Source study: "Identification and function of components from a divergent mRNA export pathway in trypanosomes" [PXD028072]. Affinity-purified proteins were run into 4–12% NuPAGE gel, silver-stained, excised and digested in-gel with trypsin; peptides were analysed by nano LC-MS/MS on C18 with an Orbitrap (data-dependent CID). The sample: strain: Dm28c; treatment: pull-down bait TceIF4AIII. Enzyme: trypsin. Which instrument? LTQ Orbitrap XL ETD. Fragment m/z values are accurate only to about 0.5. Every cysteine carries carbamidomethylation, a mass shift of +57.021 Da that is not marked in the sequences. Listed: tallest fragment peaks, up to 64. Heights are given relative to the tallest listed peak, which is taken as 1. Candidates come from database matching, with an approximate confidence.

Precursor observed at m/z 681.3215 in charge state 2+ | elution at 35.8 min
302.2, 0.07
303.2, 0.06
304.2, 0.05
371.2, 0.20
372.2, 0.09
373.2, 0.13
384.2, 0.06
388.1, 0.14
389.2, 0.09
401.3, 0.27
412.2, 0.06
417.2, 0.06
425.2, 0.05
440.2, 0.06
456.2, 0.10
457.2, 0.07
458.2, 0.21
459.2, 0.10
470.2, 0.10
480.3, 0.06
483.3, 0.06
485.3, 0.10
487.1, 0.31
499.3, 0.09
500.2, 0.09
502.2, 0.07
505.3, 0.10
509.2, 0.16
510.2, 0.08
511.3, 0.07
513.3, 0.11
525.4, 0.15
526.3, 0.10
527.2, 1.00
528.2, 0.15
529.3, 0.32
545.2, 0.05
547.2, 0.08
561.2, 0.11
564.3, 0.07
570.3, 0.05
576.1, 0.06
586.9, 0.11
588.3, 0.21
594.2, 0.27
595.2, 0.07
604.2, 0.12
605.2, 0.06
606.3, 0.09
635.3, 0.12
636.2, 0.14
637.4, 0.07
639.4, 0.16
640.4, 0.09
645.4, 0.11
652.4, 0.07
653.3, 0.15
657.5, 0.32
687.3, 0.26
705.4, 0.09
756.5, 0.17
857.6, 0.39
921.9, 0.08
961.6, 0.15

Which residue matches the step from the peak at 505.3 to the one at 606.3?
A difference of 101.0 is observed; it matches threonine (T), residue mass 101.0.

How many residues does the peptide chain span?
The peptide is 11 residues long.

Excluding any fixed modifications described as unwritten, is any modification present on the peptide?
Reportable modification: yes; acetylation on the N-terminus and oxidation on M1.

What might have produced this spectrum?
[+42.0106]-M[+15.9949]ESVTVQQPER, high, 99%

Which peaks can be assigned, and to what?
{"302.2": "b(2)-NH3", "384.2": "y(3)-NH3", "388.1": "b(3)-H2O", "401.3": "y(3)", "505.3": "b(4)", "529.3": "y(4)", "586.9": "y(10)++", "588.3": "b(5)-H2O", "606.3": "b(5)", "639.4": "y(5)-H2O", "657.5": "y(5)", "687.3": "b(6)-H2O", "705.4": "b(6)", "756.5": "y(6)", "857.6": "y(7)", "961.6": "b(8)"}